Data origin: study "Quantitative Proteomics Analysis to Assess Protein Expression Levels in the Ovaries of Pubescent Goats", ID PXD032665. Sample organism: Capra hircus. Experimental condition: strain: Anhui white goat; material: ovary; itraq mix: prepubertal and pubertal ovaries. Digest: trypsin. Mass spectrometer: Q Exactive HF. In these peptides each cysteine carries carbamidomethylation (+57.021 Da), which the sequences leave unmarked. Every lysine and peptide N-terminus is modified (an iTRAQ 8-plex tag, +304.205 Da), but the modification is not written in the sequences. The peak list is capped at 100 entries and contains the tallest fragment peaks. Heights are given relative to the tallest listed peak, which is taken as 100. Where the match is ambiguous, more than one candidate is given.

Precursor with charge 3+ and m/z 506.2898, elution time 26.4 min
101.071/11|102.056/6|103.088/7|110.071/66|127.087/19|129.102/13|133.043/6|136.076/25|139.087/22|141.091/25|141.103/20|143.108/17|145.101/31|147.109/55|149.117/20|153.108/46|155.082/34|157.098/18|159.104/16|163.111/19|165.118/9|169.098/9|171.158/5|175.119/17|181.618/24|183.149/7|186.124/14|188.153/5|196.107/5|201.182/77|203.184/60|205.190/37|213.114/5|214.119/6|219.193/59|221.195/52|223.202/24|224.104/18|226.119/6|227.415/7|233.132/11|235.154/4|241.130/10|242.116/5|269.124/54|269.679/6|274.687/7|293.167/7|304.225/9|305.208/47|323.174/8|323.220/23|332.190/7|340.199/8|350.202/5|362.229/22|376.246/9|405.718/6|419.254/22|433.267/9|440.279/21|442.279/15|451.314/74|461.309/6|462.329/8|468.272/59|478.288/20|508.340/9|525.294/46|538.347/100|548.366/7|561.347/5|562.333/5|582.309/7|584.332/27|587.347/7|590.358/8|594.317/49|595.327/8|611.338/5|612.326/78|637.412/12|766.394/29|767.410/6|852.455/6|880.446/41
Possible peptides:
1. YGSPGNVSK | 0.99
Mods: only the fixed ones
Chemical formula: C53[13C]14H109N17[15N]2O20
Theoretical neutral mass: 1515.8507 Da
Precursor mass error: -2.0 ppm
Bonds covered: 7 of 8
Observed mass: 1515.848 Da
Fragment matches: 136.076 (imm Y), 269.124 (int. PGN), 269.679 (y2++), 305.208 (intact tag), 440.279 (a1), 451.314 (y1), 468.272 (b1), 525.294 (b2), 538.347 (y2), 584.332 (a3), 594.317 (b3-H2O), 612.326 (b3), 637.412 (y3), 766.394 (b5), 880.446 (b6)